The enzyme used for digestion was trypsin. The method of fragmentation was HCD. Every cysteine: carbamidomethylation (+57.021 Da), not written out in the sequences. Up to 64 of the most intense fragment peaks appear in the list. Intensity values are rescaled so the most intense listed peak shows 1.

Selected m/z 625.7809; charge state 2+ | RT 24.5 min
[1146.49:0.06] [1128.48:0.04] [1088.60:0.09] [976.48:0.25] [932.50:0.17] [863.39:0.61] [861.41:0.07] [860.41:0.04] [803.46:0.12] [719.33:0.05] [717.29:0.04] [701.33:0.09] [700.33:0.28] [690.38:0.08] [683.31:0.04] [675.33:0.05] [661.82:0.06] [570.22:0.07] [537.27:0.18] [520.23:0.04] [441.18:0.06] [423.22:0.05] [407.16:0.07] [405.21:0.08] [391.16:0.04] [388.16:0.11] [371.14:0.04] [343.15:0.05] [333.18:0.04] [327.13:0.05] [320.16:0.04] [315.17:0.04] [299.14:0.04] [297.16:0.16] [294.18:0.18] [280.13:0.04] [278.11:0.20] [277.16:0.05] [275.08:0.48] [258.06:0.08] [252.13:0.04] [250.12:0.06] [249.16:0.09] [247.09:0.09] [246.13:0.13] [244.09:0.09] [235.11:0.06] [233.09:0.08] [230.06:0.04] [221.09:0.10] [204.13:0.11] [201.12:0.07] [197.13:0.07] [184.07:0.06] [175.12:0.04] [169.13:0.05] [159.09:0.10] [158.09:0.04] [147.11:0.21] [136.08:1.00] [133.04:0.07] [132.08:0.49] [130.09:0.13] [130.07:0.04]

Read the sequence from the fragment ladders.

The 2+ precursor ion, m/z 625.7809, has neutral mass 1249.547 Da.

y series, read from the C-terminus, beginning at water plus a proton (19.018):
y1 147.11: +128.09 = K
y2 294.18: +147.07 = F
y3 423.22: +129.04 = E
y4 537.27: +114.05 = N
y5 700.33: +163.06 = Y
y6 863.39: +163.06 = Y
y7 976.48: +113.09 = L/I
Remaining mass between the last y ion and MH+: 274.07 = a gap (could be C(+57.02) + N, in either order)

b series, N-terminal end first, starting from the mass of a proton (1.007):
b2 275.08: +274.07 = a gap (could be C(+57.02) + N, in either order)
b3 388.16: +113.08 = L/I

Together the steps give <274.07>LYYNEFK, with each open stretch written as its mass. L = Leu or Ile.

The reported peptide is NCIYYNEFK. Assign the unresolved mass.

NC[Carbamidomethyl] weighs 274.074, for the gap of 274.07.
Its calculated mass is 1249.544 Da, and the precursor gives 1249.547.

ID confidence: near certain, 99%
Annotated peaks: 130.09 is y1-NH3, 133.04 is immonium C(cam), 136.08 is immonium Y, 147.11 is y1, 244.09 is internal NE, 247.09 is a2, 250.12 is internal YN-CO, 258.06 is b2-NH3, 275.08 is b2, 277.16 is y2-NH3, 278.11 is internal YN, 294.18 is y2, 299.14 is internal YY-CO, 327.13 is internal YY, 371.14 is b3-NH3, 388.16 is b3, 405.21 is y3-H2O, 407.16 is internal YNE, 423.22 is y3, 441.18 is internal YYN, 537.27 is y4, 570.22 is internal YYNE, 683.31 is y5-NH3, 700.33 is y5, 863.39 is y6, 976.48 is y7